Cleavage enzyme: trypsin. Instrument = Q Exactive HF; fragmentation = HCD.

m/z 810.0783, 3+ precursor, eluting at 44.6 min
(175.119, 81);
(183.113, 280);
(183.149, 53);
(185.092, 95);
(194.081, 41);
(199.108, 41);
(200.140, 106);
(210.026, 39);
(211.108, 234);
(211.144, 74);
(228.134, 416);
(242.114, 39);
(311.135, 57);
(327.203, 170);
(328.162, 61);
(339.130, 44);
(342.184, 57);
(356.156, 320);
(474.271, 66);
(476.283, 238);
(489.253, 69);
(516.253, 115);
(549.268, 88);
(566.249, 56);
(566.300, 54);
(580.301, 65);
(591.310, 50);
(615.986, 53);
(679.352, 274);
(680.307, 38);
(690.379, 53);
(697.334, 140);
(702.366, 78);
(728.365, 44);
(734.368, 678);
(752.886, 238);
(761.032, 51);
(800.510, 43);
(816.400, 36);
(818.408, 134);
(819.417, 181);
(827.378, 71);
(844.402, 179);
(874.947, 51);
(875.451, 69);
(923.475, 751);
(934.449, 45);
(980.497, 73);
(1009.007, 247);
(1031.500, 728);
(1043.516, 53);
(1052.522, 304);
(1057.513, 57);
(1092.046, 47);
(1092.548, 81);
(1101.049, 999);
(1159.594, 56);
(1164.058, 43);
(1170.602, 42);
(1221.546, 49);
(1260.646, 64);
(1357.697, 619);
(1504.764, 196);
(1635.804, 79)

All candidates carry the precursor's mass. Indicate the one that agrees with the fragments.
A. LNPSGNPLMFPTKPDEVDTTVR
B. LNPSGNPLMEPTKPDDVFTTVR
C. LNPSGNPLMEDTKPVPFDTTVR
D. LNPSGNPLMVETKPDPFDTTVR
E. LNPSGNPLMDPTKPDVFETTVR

Choose A, LNPSGNPLMFPTKPDEVDTTVR. In terms of matched b and y ions, the counts are 24 for A, 13 for B, 14 for C, 14 for D and 13 for E.

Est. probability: 0.99
Interpreted peaks: y20^2 1101.049, y16^2 923.475, y9 1031.500, y20^3 734.368, y12 1357.697, b2 228.134, internal NPSG 356.156, y19^2 1052.522, y12^2 679.352, y18^2 1009.007, y4 476.283, y13^2 752.886, b2-NH3 211.108, y13 1504.764, y7 819.417, internal PTK 327.203, y14^2 818.408, y9^2 516.253, a2 200.140, internal PS 185.092, y1 175.119, y20-H2O^2 M+1 1092.548, y14 1635.804, internal PL 211.144, y17^2 980.497, internal PLMF 489.253, y15^2 M+1 875.451, internal FPTK 474.271, y10^2 580.301, y11 1260.646, internal PLM 342.184, y10 1159.594, y6 690.379, y19-H2O^2 1043.516, internal PL-CO 183.149, y15^2 874.947, y5 591.310, y20-H2O^2 1092.046, y8 934.449, internal PT 199.108, internal PSG 242.114